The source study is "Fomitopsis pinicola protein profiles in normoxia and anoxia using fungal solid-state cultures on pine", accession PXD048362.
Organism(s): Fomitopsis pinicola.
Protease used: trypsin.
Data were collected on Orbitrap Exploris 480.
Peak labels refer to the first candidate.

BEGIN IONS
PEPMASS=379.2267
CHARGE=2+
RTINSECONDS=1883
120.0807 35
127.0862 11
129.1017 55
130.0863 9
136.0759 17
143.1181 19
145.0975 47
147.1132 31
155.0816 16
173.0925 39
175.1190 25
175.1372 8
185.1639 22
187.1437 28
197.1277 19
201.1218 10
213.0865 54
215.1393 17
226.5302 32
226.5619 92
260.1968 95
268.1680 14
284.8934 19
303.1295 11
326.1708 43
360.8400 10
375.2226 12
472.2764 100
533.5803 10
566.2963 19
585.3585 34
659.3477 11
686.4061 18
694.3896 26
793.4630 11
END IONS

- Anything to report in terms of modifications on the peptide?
  Modifications to report: none.

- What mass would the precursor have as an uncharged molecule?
  (m/z − 1.00728) × 2 = 756.439 Da.

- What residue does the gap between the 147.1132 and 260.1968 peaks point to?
  The gap equals 113.0836 and corresponds to leucine or isoleucine (L/I), which has a residue mass of 113.0841.

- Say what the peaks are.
  y1 147.1132
y2 260.1968
y3 375.2226
y4 472.2764
y5 585.3585
y6 686.4061
b2 173.0925
y1-H2O 129.1017
y1-NH3 130.0863
b2-H2O 155.0816
b3-H2O 268.1680
a2 145.0975
int. TL-CO 187.1437
int. TL-H2O 197.1277
int. PD 213.0865
int. TL 215.1393
int. LPD 326.1708

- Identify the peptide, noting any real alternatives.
  ATLPDIK - firm, 99%